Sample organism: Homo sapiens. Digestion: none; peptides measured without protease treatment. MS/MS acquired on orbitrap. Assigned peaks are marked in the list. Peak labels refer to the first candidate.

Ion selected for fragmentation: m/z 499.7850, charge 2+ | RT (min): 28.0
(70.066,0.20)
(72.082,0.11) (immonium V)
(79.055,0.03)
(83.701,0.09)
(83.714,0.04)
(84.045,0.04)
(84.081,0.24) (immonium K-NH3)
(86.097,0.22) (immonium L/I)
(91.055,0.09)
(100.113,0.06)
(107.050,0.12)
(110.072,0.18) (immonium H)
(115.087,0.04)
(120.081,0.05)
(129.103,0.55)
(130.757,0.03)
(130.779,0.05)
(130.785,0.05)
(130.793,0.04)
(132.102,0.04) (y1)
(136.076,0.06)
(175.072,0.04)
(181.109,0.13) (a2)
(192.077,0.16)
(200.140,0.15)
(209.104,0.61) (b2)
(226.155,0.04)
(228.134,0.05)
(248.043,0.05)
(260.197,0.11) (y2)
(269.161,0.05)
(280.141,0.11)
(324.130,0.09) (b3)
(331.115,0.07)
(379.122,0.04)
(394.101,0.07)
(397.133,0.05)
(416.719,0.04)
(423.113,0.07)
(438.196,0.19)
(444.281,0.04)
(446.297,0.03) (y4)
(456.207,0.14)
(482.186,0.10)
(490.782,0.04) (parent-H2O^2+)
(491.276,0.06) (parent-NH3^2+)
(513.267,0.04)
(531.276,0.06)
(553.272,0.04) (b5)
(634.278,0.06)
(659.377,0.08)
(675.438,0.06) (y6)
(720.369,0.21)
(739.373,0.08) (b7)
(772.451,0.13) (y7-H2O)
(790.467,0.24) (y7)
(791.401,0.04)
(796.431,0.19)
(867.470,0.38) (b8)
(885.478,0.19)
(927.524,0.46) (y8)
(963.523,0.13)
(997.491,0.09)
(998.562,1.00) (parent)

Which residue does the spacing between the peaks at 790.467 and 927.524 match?
Gap of 137.057 observed, consistent with residue mass 137.059 for histidine (H).

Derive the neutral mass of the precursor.
Take the m/z, subtract 1.00728, multiply what remains by 2, and you get 997.555 Da.

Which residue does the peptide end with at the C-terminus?
That is leucine or isoleucine (L/I).

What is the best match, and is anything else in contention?
* AHDTKSVKL - 99%

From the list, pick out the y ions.
y1, y2, y4, y6, y7 and y8.

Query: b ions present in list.
b2, b3, b5, b7 and b8.

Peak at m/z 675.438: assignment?
The signal at m/z 675.438 corresponds to y6, namely the last 6 residues (TKSVKL), charge 1+.